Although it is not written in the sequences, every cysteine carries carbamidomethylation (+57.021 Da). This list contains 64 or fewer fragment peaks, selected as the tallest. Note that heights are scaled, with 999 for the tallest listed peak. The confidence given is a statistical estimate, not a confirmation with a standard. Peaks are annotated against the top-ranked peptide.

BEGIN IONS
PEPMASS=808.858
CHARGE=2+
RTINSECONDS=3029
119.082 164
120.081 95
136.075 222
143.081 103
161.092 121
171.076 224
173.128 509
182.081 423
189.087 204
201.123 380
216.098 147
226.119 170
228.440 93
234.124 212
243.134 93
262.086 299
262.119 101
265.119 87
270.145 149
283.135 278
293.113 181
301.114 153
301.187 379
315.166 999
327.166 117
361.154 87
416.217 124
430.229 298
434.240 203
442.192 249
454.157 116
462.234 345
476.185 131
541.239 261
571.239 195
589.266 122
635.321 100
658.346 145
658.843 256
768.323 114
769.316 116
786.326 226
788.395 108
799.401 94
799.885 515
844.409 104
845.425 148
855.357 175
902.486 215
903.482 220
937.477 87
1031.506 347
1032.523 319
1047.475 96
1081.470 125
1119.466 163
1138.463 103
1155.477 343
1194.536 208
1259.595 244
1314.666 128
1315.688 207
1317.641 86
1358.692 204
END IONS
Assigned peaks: [(182.081, "y1 +Y"), (1155.477, "y10"), (201.123, "b2 +SI"), (315.166, "b3 +N"), (462.234, "b4 +F"), (788.395, "b7 +PQT"), (265.119, "y2-H2O"), (1138.463, "y10-NH3"), (173.128, "a2"), (434.240, "a4"), (327.166, "internal-PQT"), (442.192, "internal-PQTD"), (571.239, "internal-PQTDE"), (120.081, "Imm-F"), (136.075, "Imm-Y")]
Assignment: SINFPQTDESQSTY
Assignment confidence: 0.75
Neutral mass: 1615.701 Da

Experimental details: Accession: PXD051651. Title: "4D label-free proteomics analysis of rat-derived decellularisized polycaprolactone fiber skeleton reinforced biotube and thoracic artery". Species sampled: Rattus norvegicus. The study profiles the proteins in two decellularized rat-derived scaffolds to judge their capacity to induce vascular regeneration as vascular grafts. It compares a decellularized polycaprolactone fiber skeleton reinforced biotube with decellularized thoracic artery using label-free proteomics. Recorded for this sample: material: decellularized polycaprolactone fiber reinforced biotube. The peptides come from proteins digested with trypsin. For these measurements the instrument was Orbitrap Fusion and fragmentation was done by HCD.